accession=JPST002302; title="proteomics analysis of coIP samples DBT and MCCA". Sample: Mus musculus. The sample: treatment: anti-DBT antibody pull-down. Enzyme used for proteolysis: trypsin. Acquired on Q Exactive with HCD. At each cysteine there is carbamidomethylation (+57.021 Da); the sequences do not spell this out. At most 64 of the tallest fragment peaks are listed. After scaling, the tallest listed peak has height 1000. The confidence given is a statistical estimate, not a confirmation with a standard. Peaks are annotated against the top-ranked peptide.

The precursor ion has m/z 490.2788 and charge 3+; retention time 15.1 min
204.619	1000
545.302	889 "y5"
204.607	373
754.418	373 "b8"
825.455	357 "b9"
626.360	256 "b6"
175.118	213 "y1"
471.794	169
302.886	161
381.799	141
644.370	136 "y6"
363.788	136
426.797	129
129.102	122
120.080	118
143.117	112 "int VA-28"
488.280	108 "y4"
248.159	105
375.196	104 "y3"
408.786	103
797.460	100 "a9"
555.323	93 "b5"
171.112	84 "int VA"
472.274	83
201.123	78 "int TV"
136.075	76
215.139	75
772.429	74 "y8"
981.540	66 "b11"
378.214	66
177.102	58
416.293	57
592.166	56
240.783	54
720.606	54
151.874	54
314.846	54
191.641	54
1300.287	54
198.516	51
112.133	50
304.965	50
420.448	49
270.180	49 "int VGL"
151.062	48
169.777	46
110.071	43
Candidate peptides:
1) TRPTVAAGAVGLAQ[+0.9840]R: firm
Modifications: deamidation on Q14
Calculated monoisotopic mass: 1467.8158 Da
Mass error: -0.8 ppm
Bond coverage: 9 of 14
Taxon: Mus musculus
Order not shown by the fragments: T1-V5, A13-Q14